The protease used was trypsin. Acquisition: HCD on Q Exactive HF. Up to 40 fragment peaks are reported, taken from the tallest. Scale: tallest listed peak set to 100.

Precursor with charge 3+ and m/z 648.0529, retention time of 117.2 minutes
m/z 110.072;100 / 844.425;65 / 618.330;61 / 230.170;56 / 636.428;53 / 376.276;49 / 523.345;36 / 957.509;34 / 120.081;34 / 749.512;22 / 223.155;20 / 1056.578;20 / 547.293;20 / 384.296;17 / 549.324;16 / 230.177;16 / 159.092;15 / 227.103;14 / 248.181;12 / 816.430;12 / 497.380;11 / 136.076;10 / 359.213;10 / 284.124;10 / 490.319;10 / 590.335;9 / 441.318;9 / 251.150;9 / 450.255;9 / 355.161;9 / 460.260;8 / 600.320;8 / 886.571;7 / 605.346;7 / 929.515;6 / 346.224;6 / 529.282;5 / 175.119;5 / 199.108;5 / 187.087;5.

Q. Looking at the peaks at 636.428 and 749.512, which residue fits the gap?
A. Spacing 113.084 -> leucine or isoleucine (L/I), residue mass 113.084.

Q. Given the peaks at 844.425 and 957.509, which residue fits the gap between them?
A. Observed difference: 113.084. Matching residue: leucine or isoleucine (L/I). Residue mass: 113.084.

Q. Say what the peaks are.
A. immonium H at 110.072, immonium F at 120.081, internal PE-CO at 199.108, internal HI-CO at 223.155, internal PE at 227.103, cleaved tag at 230.170, internal HI at 251.150, b1 at 359.213, y1 at 376.276, b2 at 460.260, y2 at 523.345, b3-H2O at 529.282, b3 at 547.293, a4 at 590.335, b4-H2O at 600.320, b4 at 618.330, y3 at 636.428, y4 at 749.512, a6 at 816.430, b6 at 844.425, y5 at 886.571, a7 at 929.515, b7 at 957.509, b8 at 1056.578

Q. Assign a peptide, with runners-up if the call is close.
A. {"(tmt)-ETSAPELVHILFK(tmt)": "99%"}

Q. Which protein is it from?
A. Epidermal growth factor receptor kinase substrate 8-like protein 3 (EPS8L3, Q8TE67), residues 307 to 319.

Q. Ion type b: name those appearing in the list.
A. b1, b2, b3, b4, b6, b7 and b8.